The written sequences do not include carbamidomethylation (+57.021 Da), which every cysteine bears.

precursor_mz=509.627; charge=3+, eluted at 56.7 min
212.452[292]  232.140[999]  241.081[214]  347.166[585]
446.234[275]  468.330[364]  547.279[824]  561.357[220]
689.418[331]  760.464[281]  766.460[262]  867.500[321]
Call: VRIVPGSGTITVN(deam)GR (leaning, 75%); VRLVPGSGTITVN(deam)GR (doubtful, 20%)
The I/L forms fit the peaks equally well.
Measured neutral mass: 1525.859 Da
Interpreted peaks under the best match: 232.14 (y2) | 547.28 (y5) | 347.17 (y3) | 468.33 (b4) | 867.50 (b9) | 446.23 (y4) | 766.46 (b8)

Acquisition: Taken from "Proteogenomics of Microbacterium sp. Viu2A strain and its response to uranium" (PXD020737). The material is from Microbacterium sp. Conditions of this sample: strain: Viu2A. The protease here was trypsin. Instrument of acquisition: Q Exactive HF.